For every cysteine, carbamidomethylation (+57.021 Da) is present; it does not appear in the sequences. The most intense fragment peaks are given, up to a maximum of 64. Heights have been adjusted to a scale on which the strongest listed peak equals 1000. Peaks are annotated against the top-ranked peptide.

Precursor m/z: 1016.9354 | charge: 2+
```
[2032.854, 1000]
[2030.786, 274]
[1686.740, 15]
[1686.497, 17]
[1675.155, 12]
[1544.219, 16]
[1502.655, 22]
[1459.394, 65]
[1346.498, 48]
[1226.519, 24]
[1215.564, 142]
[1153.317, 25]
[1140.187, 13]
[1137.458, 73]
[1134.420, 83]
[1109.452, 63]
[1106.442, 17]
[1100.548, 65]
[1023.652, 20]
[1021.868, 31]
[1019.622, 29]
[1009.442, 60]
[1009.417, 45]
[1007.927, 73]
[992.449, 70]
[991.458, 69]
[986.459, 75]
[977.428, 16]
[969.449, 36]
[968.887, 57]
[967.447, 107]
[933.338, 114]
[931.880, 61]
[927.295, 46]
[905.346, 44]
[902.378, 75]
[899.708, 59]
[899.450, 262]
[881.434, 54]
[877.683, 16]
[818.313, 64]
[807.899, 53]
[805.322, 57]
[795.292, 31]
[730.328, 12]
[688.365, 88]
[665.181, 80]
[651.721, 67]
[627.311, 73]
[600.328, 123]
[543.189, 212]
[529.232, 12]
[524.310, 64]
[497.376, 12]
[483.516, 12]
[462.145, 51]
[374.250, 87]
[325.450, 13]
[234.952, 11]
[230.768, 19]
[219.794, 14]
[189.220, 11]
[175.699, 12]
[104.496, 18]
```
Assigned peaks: 2032.854 [precursor]; 899.450 [y8]; 543.189 [b4]; 1215.564 [y11]; 600.328 [y5]; 933.338 [b7]; 1134.420 [b9]; 1007.927 [precursor-H2O^2+]; 818.313 [b6]; 931.880 [y15^2+]; 881.434 [y8-H2O]; 1346.498 [b11]; 905.346 [a7]; 969.449 [y9-NH3]
Plausible peptides:
1) AVEY[Phospho]FQDNSPDSPELNK (confidence 90%)
PTMs: phosphorylation on Y4
Calculated monoisotopic mass: 2031.8463 Da
Precursor error: +4.9 ppm
Intensity explained: 50%
Bonds covered: 7 of 16
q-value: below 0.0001
Protein's organism: Homo sapiens
Observed mass: 2031.856 Da
Order not fixed by the main ion series: A1-V2, E3-Y4, F5-Q6, N8-S9, P10-D11, P13-K17

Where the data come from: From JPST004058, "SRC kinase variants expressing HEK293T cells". Source species: Homo sapiens. Sample conditions: strain: HEK293T; material: cell lysate; extract: TiO2 phosphopeptide enrichment. The digest was prepared with trypsin.